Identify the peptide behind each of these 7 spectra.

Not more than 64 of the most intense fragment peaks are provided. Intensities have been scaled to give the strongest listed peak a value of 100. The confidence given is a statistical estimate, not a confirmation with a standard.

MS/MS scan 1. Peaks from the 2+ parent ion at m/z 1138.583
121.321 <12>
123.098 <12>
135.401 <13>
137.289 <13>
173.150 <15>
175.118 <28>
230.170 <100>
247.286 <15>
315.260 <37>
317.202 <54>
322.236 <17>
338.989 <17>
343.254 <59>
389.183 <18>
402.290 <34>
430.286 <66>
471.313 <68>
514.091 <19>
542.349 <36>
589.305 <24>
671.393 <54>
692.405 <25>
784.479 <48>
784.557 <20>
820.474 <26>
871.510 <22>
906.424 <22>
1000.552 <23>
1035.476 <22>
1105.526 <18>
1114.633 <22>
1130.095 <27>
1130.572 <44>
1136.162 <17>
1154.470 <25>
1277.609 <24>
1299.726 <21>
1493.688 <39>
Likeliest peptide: (+229.16)-LQAELSELQETSEQAQSR - high
Mods: a TMT 6/10/11-plex tag on the N-terminus
Formula: C91[13C]4H159N26[15N]O37
Bonds covered: 11 of 17
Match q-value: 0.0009
Taxon: Canis lupus
Peak assignments: 175.118 y1+; 589.305 y5+; 906.424 y8+; 1035.476 y9+; 343.254 b1+; 471.313 b2+; 542.349 b3+; 671.393 b4+; 784.479 b5+; 871.510 b6+; 1000.552 b7+; 315.260 a1+; 230.170 cleaved tag

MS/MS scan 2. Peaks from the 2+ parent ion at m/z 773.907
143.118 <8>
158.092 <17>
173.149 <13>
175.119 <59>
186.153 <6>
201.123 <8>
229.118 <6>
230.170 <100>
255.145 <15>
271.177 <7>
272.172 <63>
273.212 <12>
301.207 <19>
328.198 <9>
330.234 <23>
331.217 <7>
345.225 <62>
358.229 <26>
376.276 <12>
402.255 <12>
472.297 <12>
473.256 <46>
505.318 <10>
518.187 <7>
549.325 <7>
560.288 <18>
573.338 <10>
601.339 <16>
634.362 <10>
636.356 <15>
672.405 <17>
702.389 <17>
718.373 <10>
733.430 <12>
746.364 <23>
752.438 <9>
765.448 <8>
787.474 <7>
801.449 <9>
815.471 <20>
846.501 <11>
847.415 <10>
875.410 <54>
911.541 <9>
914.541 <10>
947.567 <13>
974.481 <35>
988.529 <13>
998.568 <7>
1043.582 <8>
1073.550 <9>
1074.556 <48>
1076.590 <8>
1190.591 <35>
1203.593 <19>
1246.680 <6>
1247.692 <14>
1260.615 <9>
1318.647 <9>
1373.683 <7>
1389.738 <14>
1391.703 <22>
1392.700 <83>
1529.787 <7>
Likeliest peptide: (+229.16)-QDSWEVVEGLR - high
Mods: a TMT 6/10/11-plex tag on the N-terminus
Formula: C65[13C]4H108N17[15N]O22
Bonds covered: 9 of 10
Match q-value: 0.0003
Peak assignments: 175.119 y1+; 345.225 y3+; 573.338 y5+; 672.405 y6+; 801.449 y7+; 1074.556 y9+; 358.229 b1+; 473.256 b2+; 560.288 b3+; 746.364 b4+; 875.410 b5+; 974.481 b6+; 1073.550 b7+; 158.092 y1-NH3+; 271.177 y2-NH3+; 328.198 y3-NH3+; 330.234 a1+; 718.373 a4+; 847.415 a5+; 518.187 internal DSWE; 230.170 cleaved tag

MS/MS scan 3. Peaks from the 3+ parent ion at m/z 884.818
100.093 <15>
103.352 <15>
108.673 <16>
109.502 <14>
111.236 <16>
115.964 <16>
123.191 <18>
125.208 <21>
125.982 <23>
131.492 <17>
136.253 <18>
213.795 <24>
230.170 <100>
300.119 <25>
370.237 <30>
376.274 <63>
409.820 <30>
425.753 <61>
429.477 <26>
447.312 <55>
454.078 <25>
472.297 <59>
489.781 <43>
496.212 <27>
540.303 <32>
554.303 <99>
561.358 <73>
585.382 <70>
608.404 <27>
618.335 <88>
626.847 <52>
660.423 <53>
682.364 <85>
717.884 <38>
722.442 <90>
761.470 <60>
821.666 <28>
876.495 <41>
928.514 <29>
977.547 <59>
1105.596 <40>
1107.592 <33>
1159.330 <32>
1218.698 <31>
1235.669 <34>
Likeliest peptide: (+229.16)-LELHQQEQQALQTDTVNAK(+229.16) - high
Mods: a TMT 6/10/11-plex tag on the N-terminus and a TMT 6/10/11-plex tag on K19
Formula: C108[13C]8H192N30[15N]2O38
Bonds covered: 17 of 18
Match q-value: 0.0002
Taxon: Canis lupus
Peak assignments: 376.274 y1+; 447.312 y2+; 561.358 y3+; 660.423 y4+; 761.470 y5+; 876.495 y6+; 977.547 y7+; 1105.596 y8+; 1218.698 y9+; 472.297 b2+; 585.382 b3+; 722.442 b4+; 425.753 b5++; 489.781 b6++; 1107.592 b7+; 554.303 b7++; 1235.669 b8+; 618.335 b8++; 682.364 b9++; 717.884 b10++; 230.170 cleaved tag

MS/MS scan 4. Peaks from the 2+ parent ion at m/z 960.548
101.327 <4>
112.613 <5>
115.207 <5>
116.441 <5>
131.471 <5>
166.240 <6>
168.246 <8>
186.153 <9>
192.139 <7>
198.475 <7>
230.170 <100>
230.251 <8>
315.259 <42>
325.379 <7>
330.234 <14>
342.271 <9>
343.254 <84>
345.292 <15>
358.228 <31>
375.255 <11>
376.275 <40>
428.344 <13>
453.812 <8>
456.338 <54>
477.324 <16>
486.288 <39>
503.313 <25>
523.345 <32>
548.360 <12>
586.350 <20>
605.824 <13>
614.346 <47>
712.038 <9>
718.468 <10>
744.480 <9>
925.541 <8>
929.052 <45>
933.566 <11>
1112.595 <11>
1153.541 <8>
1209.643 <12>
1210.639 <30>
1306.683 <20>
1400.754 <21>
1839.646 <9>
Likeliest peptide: (+229.16)-IIPQGADSTM(+15.99)LATK(+229.16) - fairly high
Mods: a TMT 6/10/11-plex tag on the N-terminus, oxidation on M10 and a TMT 6/10/11-plex tag on K14
Formula: C78[13C]8H148N18[15N]2O26S
Bonds covered: 5 of 13
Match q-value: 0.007
Peak assignments: 376.275 y1+; 477.324 y2+; 548.360 y3+; 343.254 b1+; 456.338 b2+; 744.480 y5-CH4SO+; 1400.754 y12-CH4SO+; 315.259 a1+; 428.344 a2+; 230.170 cleaved tag

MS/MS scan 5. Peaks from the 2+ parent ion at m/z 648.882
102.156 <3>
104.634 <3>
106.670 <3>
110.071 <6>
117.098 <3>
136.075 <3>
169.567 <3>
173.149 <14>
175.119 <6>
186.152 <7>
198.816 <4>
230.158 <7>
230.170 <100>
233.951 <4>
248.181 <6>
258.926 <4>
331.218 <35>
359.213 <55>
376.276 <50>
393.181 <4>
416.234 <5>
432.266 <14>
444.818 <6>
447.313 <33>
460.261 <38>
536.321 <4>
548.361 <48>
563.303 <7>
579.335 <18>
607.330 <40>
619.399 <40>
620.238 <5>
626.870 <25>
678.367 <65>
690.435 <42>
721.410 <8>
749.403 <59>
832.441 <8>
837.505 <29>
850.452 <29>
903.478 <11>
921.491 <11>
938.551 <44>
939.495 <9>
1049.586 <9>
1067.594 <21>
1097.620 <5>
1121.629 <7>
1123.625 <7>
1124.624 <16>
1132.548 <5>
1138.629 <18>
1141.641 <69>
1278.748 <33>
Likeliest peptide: (+229.16)-ETFAATAK(+229.16) - high
Mods: a TMT 6/10/11-plex tag on the N-terminus and a TMT 6/10/11-plex tag on K8
Formula: C53[13C]8H99N11[15N]2O17
Bonds covered: 7 of 7
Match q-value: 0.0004
Taxon: Canis lupus
Peak assignments: 376.276 y1+; 447.313 y2+; 548.361 y3+; 619.399 y4+; 690.435 y5+; 837.505 y6+; 938.551 y7+; 359.213 b1+; 460.261 b2+; 607.330 b3+; 678.367 b4+; 749.403 b5+; 850.452 b6+; 921.491 b7+; 832.441 b6-H2O+; 903.478 b7-H2O+; 331.218 a1+; 432.266 a2+; 579.335 a3+; 721.410 a5+; 230.170 cleaved tag

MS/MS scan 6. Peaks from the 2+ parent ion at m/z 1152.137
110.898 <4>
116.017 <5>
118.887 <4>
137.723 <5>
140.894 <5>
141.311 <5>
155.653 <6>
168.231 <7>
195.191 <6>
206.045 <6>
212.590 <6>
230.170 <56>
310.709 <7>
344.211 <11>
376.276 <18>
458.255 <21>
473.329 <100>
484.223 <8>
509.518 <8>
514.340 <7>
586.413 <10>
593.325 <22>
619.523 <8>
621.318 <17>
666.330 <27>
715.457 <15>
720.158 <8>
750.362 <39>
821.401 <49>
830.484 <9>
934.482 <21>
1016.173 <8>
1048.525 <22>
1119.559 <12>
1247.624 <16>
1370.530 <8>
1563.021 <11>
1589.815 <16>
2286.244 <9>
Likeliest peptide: (+229.16)-NNYEALNAQLLDELPK(+229.16) - high
Mods: a TMT 6/10/11-plex tag on the N-terminus and a TMT 6/10/11-plex tag on K16
Formula: C97[13C]8H169N23[15N]2O32
Bonds covered: 14 of 15
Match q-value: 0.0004
Peak assignments: 376.276 y1+; 473.329 y2+; 586.413 y3+; 715.457 y4+; 830.484 y5+; 344.211 b1+; 458.255 b2+; 621.318 b3+; 750.362 b4+; 821.401 b5+; 934.482 b6+; 1048.525 b7+; 1119.559 b8+; 1247.624 b9+; 593.325 a3+; 230.170 cleaved tag

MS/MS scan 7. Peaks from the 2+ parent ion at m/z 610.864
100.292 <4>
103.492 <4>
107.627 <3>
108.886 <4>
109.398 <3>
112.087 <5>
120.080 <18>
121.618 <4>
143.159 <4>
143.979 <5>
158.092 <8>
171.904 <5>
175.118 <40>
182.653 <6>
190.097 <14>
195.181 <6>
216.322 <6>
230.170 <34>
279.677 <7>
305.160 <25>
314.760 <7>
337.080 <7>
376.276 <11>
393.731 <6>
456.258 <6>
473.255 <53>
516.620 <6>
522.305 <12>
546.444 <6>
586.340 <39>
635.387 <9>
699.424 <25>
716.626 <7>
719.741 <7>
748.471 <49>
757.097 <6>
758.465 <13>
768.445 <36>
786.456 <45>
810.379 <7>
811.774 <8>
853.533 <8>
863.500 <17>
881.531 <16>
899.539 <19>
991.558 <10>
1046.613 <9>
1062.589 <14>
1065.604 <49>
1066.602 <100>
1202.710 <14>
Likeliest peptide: (+229.16)-QDILSIFR - high
Mods: a TMT 6/10/11-plex tag on the N-terminus
Formula: C53[13C]4H94N13[15N]O15
Bonds covered: 7 of 7
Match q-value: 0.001
Peak assignments: 175.118 y1+; 522.305 y4+; 635.387 y5+; 748.471 y6+; 863.500 y7+; 473.255 b2+; 586.340 b3+; 699.424 b4+; 786.456 b5+; 899.539 b6+; 1046.613 b7+; 158.092 y1-NH3+; 305.160 y2-NH3+; 768.445 b5-H2O+; 881.531 b6-H2O+; 758.465 a5+; 112.087 imm. R-NH3; 120.080 imm. F; 230.170 cleaved tag

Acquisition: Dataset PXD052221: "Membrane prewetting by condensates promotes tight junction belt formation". The sample material stems from Canis lupus familiaris. Peptides were generated by digestion with trypsin. The mass spectrometer used for acquisition was Orbitrap Fusion Lumos.